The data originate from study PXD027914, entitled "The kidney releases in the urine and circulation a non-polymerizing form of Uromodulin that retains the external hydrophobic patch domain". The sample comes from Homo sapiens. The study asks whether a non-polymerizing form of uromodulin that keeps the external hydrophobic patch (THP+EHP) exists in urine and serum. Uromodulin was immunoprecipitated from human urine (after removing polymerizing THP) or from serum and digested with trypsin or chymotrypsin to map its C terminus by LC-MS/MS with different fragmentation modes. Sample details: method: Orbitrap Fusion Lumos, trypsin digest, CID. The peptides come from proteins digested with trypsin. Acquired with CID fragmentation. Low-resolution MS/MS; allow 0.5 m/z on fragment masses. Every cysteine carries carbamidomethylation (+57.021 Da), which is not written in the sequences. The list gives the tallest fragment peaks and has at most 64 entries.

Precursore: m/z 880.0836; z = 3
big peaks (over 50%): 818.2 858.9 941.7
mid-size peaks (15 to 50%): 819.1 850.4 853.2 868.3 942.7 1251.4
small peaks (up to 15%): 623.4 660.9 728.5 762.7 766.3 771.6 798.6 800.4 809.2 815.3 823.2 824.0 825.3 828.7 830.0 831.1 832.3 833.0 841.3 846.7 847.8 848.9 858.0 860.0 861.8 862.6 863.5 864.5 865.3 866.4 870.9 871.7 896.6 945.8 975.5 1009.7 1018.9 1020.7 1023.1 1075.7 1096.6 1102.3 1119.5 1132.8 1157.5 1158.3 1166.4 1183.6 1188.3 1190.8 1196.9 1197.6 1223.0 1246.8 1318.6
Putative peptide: HGIQYFNN[+0.9840]NTQHSSLFM[+15.9949]LNEVK
Probability: 60%
Alternative assignments: HGIQYFN[+0.9840]NNTQHSSLFM[+15.9949]LNEVK 25%; HGIQYFNNN[+0.9840]TQHSSLFM[+15.9949]LNEVK 5%
Localization is not certain.
Protein match: Kininogen-1 (KNG1, P01042); Organism: Homo sapiens
Annotated peaks, assuming the first: 1096.6 (y9) | 1183.6 (y10 +S) | 660.9 (y11++ +H) | 1102.3 (y18++) | 1223.0 (y20++ +IQ) | 1251.4 (y21++ +G) | 975.5 (b8) | 1318.6 (b11 +NTQ) | 832.3 (y14++ or a7)